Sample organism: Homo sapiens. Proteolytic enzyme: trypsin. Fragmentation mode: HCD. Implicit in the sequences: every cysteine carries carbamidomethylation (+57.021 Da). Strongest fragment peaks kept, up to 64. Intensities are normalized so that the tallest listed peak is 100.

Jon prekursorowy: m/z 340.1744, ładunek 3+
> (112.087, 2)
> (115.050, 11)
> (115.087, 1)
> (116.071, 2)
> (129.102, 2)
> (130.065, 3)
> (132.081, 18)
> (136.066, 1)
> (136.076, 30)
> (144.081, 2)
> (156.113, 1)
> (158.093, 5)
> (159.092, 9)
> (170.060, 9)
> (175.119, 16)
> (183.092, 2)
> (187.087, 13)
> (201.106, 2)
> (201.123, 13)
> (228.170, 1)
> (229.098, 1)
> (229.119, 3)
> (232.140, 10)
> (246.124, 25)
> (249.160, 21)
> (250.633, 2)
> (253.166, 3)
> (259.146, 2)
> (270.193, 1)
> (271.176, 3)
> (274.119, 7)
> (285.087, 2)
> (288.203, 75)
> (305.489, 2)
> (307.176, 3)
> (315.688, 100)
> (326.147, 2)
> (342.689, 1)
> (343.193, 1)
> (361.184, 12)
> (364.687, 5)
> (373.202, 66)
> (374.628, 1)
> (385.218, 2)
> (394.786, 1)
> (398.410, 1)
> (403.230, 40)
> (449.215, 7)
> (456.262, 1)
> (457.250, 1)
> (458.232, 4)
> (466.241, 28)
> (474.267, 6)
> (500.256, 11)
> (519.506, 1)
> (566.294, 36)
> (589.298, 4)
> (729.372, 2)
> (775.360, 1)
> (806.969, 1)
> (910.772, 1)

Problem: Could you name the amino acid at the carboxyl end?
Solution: R = arginine.

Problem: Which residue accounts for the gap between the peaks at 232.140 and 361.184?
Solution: A residue mass of 129.043, that of glutamate (E), matches the observed gap of 129.044.

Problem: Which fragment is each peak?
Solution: y5(2+) = 315.688; y6(2+) = 373.202; y7(2+) = 466.241; a2 = 246.124; y1 = 175.119; internal-DL-CO = 201.123; y3 = 361.184; y4-NH3 = 500.256; y2 = 232.140; immonium W = 159.092; b2 = 274.119; y6-NH3(2+) = 364.687; y1-NH3 = 158.093; internal-DL = 229.119; y5-NH3(2+) = 307.176; internal-DLR = 385.218; immonium R-NH3 = 112.087; y4(2+) = 259.146; y4-NH3(2+) = 250.633; internal-LR = 270.193

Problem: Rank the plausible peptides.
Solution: SWDLREGR (secure)

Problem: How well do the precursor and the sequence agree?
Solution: The expected m/z is 340.1737, making the error +2.1 ppm.

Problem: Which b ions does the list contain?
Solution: b2.